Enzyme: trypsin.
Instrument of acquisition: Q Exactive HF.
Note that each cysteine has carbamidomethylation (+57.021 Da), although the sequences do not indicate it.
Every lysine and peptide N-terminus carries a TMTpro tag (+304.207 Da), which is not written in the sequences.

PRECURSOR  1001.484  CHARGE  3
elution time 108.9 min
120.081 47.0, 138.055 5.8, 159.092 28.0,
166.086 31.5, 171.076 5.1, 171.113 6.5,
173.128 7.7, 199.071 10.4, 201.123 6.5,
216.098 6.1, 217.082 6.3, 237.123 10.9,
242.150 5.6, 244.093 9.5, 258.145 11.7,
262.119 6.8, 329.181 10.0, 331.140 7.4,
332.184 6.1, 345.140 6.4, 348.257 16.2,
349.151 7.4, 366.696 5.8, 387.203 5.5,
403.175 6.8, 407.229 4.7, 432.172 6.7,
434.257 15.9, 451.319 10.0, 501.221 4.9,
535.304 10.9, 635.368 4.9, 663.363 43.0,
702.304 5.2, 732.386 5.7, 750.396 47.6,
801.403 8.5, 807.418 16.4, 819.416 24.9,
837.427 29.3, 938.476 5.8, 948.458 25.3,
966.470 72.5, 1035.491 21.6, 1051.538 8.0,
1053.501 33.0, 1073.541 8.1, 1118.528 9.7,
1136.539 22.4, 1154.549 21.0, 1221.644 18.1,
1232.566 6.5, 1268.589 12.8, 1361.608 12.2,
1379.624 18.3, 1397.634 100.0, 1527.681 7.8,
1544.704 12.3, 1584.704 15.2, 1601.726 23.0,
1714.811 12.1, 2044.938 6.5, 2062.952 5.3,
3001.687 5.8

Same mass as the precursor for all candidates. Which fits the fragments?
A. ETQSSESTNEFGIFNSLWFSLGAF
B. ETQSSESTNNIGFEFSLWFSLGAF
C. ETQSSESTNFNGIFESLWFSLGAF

A
How many b and y ions match? 17 for A, 13 for B and 13 for C.

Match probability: 0.99
Explained peaks: 120.081 Imm-F | 159.092 Imm-W | 166.086 y1+ | 171.113 int GI | 173.128 int SL-CO | 199.071 int SE-H2O | 201.123 int SL | 216.098 int QS | 217.082 int SE | 237.123 y2+ | 242.150 int LGA | 244.093 int NE | 258.145 int SLG | 262.119 int FN | 329.181 int SLGA | 331.140 int FNS-H2O | 345.140 int TNE | 349.151 int FNS | 387.203 int SLW | 407.229 y4+ | 432.172 int QSSE | 434.257 b1+ | 535.304 b2+ | 635.368 a3+ | 663.363 b3+ | 732.386 b4-H2O+ | 750.396 b4+ | 819.416 b5-H2O+ | 837.427 b5+ | 938.476 a6+ | 948.458 b6-H2O+ | 966.470 b6+ | 1035.491 b7-H2O+ | 1053.501 b7+ | 1136.539 b8-H2O+ | 1154.549 b8+ | 1268.589 b9+ | 1379.624 b10-H2O+ | 1397.634 b10+ | 1527.681 b11-NH3+ | 1544.704 b11+ | 1584.704 b12-NH3+ | 1601.726 b12+ | 1714.811 b13+ | 2044.938 b16-H2O+ | 2062.952 b16+